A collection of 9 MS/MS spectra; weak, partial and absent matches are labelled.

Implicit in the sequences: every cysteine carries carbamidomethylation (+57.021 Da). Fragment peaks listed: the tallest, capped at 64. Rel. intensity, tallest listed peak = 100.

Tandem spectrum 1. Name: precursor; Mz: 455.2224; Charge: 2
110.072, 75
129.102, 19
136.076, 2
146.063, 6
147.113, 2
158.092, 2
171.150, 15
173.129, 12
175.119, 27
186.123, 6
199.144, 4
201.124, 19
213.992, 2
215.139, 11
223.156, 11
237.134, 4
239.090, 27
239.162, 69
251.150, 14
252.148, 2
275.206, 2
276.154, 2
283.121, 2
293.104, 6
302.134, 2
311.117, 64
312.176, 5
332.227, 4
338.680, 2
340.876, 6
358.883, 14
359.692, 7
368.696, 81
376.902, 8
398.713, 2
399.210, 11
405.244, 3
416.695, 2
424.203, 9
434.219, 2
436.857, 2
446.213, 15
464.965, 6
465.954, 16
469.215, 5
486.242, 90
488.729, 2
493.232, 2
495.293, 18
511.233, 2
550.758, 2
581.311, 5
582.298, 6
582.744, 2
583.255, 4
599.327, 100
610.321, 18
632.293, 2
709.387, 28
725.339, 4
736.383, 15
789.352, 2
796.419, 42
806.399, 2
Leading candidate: [Acetyl]-MHLSSHR, near certain
Monoisotopic mass: 908.4287 Da
Share of listed intensity explained: 62%
From protein: tRNA (34-2'-O)-methyltransferase regulator WDR6 (WDR6, Q9NNW5)
Location: 833-839
Annotated peaks:
  110.072 Imm-H
  146.063 a1
  158.092 y1-17
  173.129 internal LS-28
  175.119 y1
  201.124 internal LS
  223.156 internal HL-28
  251.150 internal HL
  283.121 a2
  293.104 b2-18
  311.117 b2
  312.176 y2
  359.692 y6-18^2+
  368.696 y6^2+
  399.210 y3
  424.203 b3
  446.213 precursor-18^2+
  469.215 y4-17
  486.242 y4
  511.233 b4
  581.311 y5-18
  582.298 y5-17
  599.327 y5
  736.383 y6

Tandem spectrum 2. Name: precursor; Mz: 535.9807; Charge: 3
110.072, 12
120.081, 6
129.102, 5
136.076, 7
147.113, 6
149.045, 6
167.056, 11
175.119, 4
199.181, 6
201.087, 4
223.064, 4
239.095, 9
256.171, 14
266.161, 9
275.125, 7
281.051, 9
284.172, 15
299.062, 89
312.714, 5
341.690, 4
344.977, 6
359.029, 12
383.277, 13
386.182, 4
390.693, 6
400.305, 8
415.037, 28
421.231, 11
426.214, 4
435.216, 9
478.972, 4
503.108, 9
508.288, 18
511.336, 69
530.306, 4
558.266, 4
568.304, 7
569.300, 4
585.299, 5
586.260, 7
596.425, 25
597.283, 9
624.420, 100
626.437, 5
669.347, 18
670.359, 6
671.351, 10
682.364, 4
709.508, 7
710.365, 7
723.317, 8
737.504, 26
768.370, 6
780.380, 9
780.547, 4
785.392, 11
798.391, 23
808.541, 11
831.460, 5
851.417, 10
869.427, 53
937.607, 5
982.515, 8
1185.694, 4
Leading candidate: RILQLLAETFHHK, near certain
Monoisotopic mass: 1604.9151 Da
Share of listed intensity explained: 60%
From protein: tRNA (34-2'-O)-methyltransferase regulator WDR6 (WDR6, Q9NNW5)
Location: 898-910
Annotated peaks:
  110.072 Imm-H
  120.081 Imm-F
  129.102 y1-18
  147.113 y1
  201.087 internal AE
  256.171 b4^2+
  266.161 y2-18
  275.125 internal HH
  284.172 y2
  312.714 b5^2+
  383.277 b3
  386.182 internal TFH
  390.693 y6-18^2+
  421.231 y3
  426.214 y7-18^2+
  435.216 y7^2+
  511.336 b4
  530.306 precursor-17^3+
  568.304 y4
  596.425 a5
  624.420 b5
  669.347 y5
  709.508 a6
  737.504 b6
  780.380 y6-18
  780.547 a7
  798.391 y6
  808.541 b7
  851.417 y7-18
  869.427 y7
  982.515 y8
  1185.694 b10

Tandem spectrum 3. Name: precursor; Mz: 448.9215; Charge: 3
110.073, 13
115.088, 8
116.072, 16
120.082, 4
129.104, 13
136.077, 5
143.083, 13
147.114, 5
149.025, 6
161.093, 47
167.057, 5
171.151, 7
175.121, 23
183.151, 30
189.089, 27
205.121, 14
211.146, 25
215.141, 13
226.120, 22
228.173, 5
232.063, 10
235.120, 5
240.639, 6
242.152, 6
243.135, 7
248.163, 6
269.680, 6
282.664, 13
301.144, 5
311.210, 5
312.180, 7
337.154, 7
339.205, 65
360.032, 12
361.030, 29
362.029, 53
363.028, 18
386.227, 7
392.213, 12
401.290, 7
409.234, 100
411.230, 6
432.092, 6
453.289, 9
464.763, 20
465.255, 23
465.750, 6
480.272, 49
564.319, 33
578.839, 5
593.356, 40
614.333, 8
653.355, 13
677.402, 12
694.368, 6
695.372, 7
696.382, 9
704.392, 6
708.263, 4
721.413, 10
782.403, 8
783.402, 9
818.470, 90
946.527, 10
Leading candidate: TSPLQPQIAPHR, near certain
Monoisotopic mass: 1343.7310 Da
Share of listed intensity explained: 63%
From protein: Patatin-like phospholipase domain-containing protein 5 (PNPLA5, Q7Z6Z6)
Location: 409-420
Annotated peaks:
  110.073 Imm-H
  161.093 a2
  175.121 y1
  183.151 internal PL-28
  189.089 b2
  205.121 y3^2+
  211.146 internal PL
  226.120 internal QP
  235.120 internal PH
  240.639 y4^2+
  242.152 internal LQ
  312.180 y2
  339.205 internal PLQ
  386.227 y10^3+
  409.234 y3
  465.255 y8-17^2+
  480.272 y4
  564.319 internal PLQPQ
  578.839 y10^2+
  593.356 y5
  677.402 internal PLQPQI
  704.392 y6-17
  721.413 y6
  818.470 y7
  946.527 y8

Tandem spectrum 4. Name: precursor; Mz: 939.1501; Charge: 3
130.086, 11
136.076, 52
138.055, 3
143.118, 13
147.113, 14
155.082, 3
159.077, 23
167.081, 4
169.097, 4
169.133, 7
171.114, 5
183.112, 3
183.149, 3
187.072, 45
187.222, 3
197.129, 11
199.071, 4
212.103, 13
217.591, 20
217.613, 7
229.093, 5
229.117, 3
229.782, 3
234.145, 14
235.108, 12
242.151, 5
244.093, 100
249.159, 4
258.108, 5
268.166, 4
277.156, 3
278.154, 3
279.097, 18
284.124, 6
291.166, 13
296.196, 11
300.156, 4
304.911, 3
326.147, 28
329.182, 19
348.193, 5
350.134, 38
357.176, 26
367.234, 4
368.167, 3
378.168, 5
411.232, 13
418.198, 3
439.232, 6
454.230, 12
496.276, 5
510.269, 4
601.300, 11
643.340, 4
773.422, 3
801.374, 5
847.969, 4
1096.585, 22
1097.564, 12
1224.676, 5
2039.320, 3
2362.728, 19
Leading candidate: DAGLVYDAYLAPNNLKPVVAEFYGSK at M+1, toss-up or DAGLVYDAYLAPNN[Deamidated]LKPVVAEFYGSK, long shot or DAGLVYDAYLAPN[Deamidated]NLKPVVAEFYGSK, long shot
From protein: Serotransferrin (TF, P02787)
Location: 82-107
Annotated peaks, taking the likeliest candidate:
  130.086 y1-17
  136.076 Imm-Y
  143.118 internal GL-28
  147.113 y1
  159.077 a2
  169.097 internal AP
  169.133 internal PV-28
  171.114 internal GL
  187.072 b2
  197.129 internal PV
  212.103 internal PN
  229.093 internal NN
  234.145 y2
  235.108 internal AY
  242.151 internal AGL
  244.093 b3
  249.159 internal YL-28
  277.156 internal YL
  279.097 internal YD
  291.166 y3
  296.196 internal PVV
  300.156 internal VAE
  326.147 internal PNN
  329.182 a4
  348.193 internal AYL
  350.134 internal YDA
  357.176 b4
  367.234 internal PVVA
  378.168 internal VYD
  439.232 internal PNNL
  454.230 y4
  496.276 internal PVVAE
  601.300 y5
  801.374 y7
  1224.676 y11

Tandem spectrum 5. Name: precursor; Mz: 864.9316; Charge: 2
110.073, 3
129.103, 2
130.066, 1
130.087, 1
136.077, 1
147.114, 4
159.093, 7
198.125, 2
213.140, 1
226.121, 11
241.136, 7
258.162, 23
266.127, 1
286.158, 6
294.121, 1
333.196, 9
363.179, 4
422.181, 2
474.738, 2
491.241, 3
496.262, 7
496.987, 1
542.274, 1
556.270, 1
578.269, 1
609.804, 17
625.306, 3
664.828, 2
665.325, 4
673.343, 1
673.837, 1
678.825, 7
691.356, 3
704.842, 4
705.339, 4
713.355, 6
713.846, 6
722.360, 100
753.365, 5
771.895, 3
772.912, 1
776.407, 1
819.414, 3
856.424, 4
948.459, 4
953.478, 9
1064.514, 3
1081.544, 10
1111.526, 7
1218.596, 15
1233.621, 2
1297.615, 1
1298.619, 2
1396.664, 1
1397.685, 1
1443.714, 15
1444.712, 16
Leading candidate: WVPQHQSIQEYWK, near certain
Monoisotopic mass: 1727.8420 Da
Share of listed intensity explained: 85%
From protein: Calcium uptake protein 2, mitochondrial (MICU2, Q8IYU8)
Location: 400-412
Annotated peaks:
  110.073 Imm-H
  129.103 y1-18
  130.087 y1-17
  136.077 Imm-Y
  147.114 y1
  159.093 Imm-W
  198.125 internal PQ-28
  226.121 internal PQ
  258.162 a2
  266.127 internal QH
  286.158 b2
  333.196 y2
  363.179 internal PQH
  491.241 internal PQHQ
  496.262 y3
  578.269 internal PQHQS
  609.804 y9^2+
  625.306 y4
  664.828 y10-18^2+
  665.325 y10-17^2+
  673.837 y10^2+
  691.356 internal PQHQSI
  713.355 y11-18^2+
  713.846 y11-17^2+
  722.360 y11^2+
  753.365 y5
  771.895 y12^2+
  856.424 precursor-17^2+
  953.478 y7
  1064.514 y8-17
  1081.544 y8
  1218.596 y9
  1233.621 b10
  1396.664 b11
  1443.714 y11
  1444.712 y11 iso1

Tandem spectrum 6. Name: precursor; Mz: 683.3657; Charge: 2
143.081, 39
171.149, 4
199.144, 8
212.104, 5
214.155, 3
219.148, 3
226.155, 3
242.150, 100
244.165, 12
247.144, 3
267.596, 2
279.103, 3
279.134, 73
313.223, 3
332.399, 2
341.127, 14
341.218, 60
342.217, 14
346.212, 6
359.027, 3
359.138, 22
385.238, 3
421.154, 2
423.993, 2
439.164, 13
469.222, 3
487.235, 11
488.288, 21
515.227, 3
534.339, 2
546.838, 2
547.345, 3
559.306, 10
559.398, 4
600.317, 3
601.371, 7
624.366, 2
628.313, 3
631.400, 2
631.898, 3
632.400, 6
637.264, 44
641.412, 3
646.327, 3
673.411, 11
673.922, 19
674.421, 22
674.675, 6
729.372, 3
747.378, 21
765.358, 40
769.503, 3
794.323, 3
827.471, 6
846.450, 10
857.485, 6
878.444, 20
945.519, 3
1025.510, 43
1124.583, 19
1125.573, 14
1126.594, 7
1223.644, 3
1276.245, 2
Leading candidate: [Carbamyl]-VVVFIKPTCPY, near certain
Monoisotopic mass: 1364.7162 Da
Share of listed intensity explained: 71%
From protein: Glutaredoxin-1 (GLRX, P35754)
Location: 15-25
Annotated peaks:
  143.081 b1
  171.149 internal VV-28
  199.144 internal VV
  214.155 a2
  219.148 internal VF-28
  226.155 internal KP
  242.150 b2
  247.144 internal VF
  279.134 y2
  313.223 a3
  341.127 internal PTC-18
  341.218 b3
  346.212 internal VVF
  359.138 internal PTC
  421.154 y3-18
  439.164 y3
  487.235 internal KPTC
  488.288 b4
  601.371 b5
  637.264 y5
  765.358 y6
  878.444 y7
  1025.510 y8
  1124.583 y9
  1223.644 y10

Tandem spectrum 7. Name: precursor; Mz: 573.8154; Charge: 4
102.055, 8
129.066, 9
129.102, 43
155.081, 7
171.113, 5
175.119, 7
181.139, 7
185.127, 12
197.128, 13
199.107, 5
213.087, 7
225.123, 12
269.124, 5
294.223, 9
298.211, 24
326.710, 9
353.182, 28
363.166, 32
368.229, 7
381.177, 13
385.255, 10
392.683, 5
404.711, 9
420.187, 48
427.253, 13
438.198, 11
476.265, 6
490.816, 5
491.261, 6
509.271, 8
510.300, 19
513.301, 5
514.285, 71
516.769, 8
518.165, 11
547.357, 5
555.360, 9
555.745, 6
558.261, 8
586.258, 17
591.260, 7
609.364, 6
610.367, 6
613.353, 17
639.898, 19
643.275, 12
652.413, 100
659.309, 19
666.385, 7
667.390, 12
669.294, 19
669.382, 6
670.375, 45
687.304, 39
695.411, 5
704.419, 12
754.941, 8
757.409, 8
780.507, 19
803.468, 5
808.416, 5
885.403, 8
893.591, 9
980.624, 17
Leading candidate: GGGREETPTEGGALSLKPGLPIR, near certain
Monoisotopic mass: 2291.2234 Da
Share of listed intensity explained: 40%
From protein: Lipopolysaccharide-responsive and beige-like anchor protein (LRBA, P50851)
Location: 20-42
Annotated peaks:
  102.055 Imm-E
  175.119 y1
  326.710 y6^2+
  368.229 y3-17
  385.255 y3
  392.683 b8^2+
  490.816 y9^2+
  547.357 y10^2+
  555.360 y5
  555.745 b12-18^2+
  558.261 a6
  586.258 b6
  591.260 b13-18^2+
  639.898 y13^2+
  652.413 y6
  659.309 a7
  669.294 b7-18
  687.304 b7
  695.411 y14-18^2+
  704.419 y14^2+
  754.941 y15^2+
  780.507 y7
  803.468 y16^2+
  885.403 b9
  893.591 y8
  980.624 y9

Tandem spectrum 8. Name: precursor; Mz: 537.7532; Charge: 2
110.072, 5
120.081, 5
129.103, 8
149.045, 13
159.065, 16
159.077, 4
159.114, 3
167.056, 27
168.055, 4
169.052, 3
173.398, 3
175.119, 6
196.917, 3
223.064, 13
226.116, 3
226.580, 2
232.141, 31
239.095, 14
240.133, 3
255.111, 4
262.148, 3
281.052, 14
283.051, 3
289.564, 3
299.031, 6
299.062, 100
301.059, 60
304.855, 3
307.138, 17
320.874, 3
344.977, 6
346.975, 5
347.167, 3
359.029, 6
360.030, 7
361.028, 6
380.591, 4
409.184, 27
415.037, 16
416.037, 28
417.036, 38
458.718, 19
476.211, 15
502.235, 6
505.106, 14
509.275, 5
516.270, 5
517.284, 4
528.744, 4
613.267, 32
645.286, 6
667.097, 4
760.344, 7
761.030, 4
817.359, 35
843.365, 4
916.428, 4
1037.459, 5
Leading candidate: ASVGFHEDGR, near certain
Monoisotopic mass: 1073.4890 Da
Share of listed intensity explained: 32%
From protein: Target of rapamycin complex subunit LST8 (MLST8, Q9BVC4)
Location: 89-98
Annotated peaks:
  110.072 Imm-H
  120.081 Imm-F
  159.077 b2
  175.119 y1
  232.141 y2
  240.133 b3-18
  307.138 y5^2+
  347.167 y3
  409.184 y7^2+
  458.718 y8^2+
  476.211 y4
  502.235 y9^2+
  528.744 precursor-18^2+
  613.267 y5
  760.344 y6
  817.359 y7
  843.365 b8
  916.428 y8

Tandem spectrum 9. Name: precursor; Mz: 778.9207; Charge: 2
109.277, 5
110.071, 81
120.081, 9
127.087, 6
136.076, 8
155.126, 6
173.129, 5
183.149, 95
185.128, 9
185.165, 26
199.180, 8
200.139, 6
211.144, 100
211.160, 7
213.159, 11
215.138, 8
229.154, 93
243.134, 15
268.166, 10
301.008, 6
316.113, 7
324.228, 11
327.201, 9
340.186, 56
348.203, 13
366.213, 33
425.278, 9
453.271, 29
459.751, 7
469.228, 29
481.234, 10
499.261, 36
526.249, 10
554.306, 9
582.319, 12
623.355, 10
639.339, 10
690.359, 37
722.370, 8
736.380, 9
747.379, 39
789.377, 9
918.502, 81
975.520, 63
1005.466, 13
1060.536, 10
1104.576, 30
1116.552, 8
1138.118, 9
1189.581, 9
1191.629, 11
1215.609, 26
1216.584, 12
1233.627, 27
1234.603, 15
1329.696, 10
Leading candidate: IPIEEGPPTGTVHPL, near certain
Monoisotopic mass: 1555.8246 Da
Share of listed intensity explained: 71%
From protein: SH2B adapter protein 1 (SH2B1, Q9NRF2)
Location: 476-490
Annotated peaks:
  110.071 Imm-H
  183.149 a2
  211.144 b2
  215.138 internal IE-28
  229.154 y2
  243.134 internal IE
  316.113 internal EEG
  324.228 b3
  340.186 internal PIE
  348.203 y3-18
  366.213 y3
  425.278 a4
  453.271 b4
  459.751 y9^2+
  469.228 internal PIEE
  526.249 internal PIEEG
  582.319 b5
  623.355 y6
  639.339 b6
  722.370 y14^2+
  736.380 b7
  918.502 y9
  975.520 y10
  1104.576 y11
  1191.629 b12
  1215.609 y12-18
  1233.627 y12

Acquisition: Sample source (organism): Homo sapiens. Fragmentation by HCD.